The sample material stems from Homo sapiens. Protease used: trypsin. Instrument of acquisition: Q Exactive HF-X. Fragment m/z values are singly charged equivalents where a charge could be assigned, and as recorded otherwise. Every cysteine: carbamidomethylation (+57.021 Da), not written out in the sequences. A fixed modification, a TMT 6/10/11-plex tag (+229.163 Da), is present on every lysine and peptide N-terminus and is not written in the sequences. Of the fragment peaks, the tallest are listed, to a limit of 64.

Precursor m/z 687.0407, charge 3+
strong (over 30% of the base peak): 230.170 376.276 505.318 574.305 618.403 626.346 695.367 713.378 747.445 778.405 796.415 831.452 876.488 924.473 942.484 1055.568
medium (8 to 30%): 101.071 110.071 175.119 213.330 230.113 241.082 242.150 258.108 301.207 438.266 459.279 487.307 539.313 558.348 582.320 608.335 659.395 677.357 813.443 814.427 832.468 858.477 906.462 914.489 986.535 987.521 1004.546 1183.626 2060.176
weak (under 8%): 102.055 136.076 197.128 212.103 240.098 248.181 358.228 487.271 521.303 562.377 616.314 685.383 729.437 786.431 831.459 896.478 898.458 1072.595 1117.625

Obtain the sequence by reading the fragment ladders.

Neutral mass 2058.100 Da (precursor m/z 687.0407, 3+).

The y series goes from the C-terminus, and its starting value is water plus a proton (19.018):
y1 376.276: +357.258 = K(+229.16)
y2 505.318: +129.042 = E
y3 618.403: +113.085 = L/I
y4 747.445: +129.042 = E
y5 876.488: +129.043 = E
y6 1004.546: +128.058 = Q
y7 1117.625: +113.079 = L/I
Beyond the last y ion, up to the whole peptide (MH+): 941.48 = a stretch of undetermined residues

Start at 1.007 (a proton) and follow the b series from the N-terminus:
b1 301.207: +300.200 = A with the terminal +229.16
b2 438.266: +137.059 = H
b3 539.313: +101.047 = T
b4 626.346: +87.033 = S
b5 713.378: +87.032 = S
b6 814.427: +101.049 = T
b7 942.484: +128.057 = Q
b8 1055.568: +113.084 = L/I
b9 1183.626: +128.058 = Q

AHTSSTQLQEELEK matches; calculated mass 2058.100 Da. Note that the steps do not separate L from I.

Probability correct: 0.99
Assignments:
- imm Q, 101.071
- imm E, 102.055
- imm H, 110.071
- internal TQ-H2O, 212.103
- internal TQ, 230.113
- cleaved tag, 230.170
- internal QE-H2O, 240.098
- internal QL, 242.150
- internal QE, 258.108
- b1, 301.207
- y1, 376.276
- b2, 438.266
- y2-H2O, 487.307
- y2, 505.318
- b3-H2O, 521.303
- b3, 539.313
- b4-H2O, 608.335
- y3, 618.403
- b4, 626.346
- a5, 685.383
- b5-H2O, 695.367
- b5, 713.378
- y4-H2O, 729.437
- y4, 747.445
- a6, 786.431
- b6-H2O, 796.415
- b6, 814.427
- y5-H2O, 858.477
- y5, 876.488
- a7, 914.489
- b7-H2O, 924.473
- b7, 942.484
- y6-H2O, 986.535
- y6-NH3, 987.521
- y6, 1004.546
- b8, 1055.568
- y7, 1117.625
- b9, 1183.626